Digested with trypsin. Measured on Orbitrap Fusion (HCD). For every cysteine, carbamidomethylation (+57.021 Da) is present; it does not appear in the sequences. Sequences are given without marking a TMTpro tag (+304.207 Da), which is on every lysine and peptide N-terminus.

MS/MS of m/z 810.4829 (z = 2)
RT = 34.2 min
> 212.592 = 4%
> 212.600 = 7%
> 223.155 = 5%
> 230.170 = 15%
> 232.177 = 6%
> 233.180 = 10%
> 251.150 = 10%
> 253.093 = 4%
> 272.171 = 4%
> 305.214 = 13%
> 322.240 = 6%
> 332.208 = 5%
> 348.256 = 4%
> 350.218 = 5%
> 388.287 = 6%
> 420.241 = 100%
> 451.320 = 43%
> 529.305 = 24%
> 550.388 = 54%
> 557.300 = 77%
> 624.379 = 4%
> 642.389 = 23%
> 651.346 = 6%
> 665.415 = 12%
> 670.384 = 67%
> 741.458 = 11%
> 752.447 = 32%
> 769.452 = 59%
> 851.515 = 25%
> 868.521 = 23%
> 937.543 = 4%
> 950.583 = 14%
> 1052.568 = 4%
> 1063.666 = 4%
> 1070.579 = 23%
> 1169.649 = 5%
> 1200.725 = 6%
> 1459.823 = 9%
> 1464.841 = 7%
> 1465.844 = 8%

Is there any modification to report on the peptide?
Nope.

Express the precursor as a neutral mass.
The m/z less the proton mass (1.00728), all multiplied by 2, is 1618.951 Da.

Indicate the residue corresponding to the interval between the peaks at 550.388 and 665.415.
The distance between the peaks is 115.027, which fits the residue mass of aspartate (D), 115.027.

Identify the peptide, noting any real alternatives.
- DHLVVSDVK | 0.99

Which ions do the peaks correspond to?
223.155 is int(HL-CO) | 251.150 is int(HL) | 305.214 is intact tag | 350.218 is int(HLV) | 420.241 is b1 | 451.320 is y1 | 529.305 is a2 | 550.388 is y2 | 557.300 is b2 | 642.389 is a3 | 665.415 is y3 | 670.384 is b3 | 741.458 is a4 | 752.447 is y4 | 769.452 is b4 | 851.515 is y5 | 868.521 is b5 | 937.543 is b6-H2O | 950.583 is y6 | 1052.568 is b7-H2O | 1063.666 is y7 | 1070.579 is b7 | 1169.649 is b8 | 1200.725 is y8

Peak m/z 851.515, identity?
It is y5 at m/z 851.515: the last 5 residues (VSDVK), charge 1+.

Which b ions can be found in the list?
b1, b2, b3, b4, b5, b7 and b8.

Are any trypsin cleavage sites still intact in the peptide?
No site was missed.

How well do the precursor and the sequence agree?
Referenced to the computed m/z of 810.4843, the error is -1.7 ppm.